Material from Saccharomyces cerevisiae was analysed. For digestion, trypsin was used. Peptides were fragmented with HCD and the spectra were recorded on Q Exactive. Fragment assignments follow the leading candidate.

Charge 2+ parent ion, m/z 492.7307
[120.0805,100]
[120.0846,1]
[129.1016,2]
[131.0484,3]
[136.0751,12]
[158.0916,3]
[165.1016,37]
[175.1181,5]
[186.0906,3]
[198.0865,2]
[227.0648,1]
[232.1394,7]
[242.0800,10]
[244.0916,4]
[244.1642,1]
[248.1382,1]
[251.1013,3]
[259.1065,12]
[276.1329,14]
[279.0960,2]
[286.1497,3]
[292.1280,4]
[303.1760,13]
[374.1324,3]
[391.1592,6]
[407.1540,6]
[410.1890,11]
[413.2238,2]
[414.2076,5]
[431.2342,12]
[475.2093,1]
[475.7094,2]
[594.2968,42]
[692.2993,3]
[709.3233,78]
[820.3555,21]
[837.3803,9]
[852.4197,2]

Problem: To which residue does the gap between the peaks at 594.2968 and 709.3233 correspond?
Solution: Gap 115.0265: aspartate (D), residue mass 115.0269.

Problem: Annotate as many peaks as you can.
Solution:
y1+	175.1181
y2+	232.1394
y3+	303.1760
y4+	431.2342
y5+	594.2968
y6+	709.3233
y7+	837.3803
b2+	276.1329
b3+	391.1592
y1-NH3+	158.0916
y3-NH3+	286.1497
y4-H2O+	413.2238
y4-NH3+	414.2076
y6-NH3+	692.2993
y7-NH3+	820.3555
y7-H2O++	410.1890
b2-NH3+	259.1065
b3-NH3+	374.1324
a2+	248.1382
internal-QD	244.0916
internal-DY-CO	251.1013
internal-DY	279.0960
internal-YQ	292.1280
internal-QDY	407.1540
imm F	120.0805
imm Y	136.0751

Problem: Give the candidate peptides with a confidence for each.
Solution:
1. FQDYQAGR (0.99)

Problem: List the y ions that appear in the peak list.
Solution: y1, y2, y3, y4, y5, y6 and y7.

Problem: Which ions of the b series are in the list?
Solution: b2 and b3.

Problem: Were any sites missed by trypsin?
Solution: No site was missed.

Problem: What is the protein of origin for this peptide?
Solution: Nucleoporin NUP116/NSP116 (NUP116, Q02630), residues 158 to 165.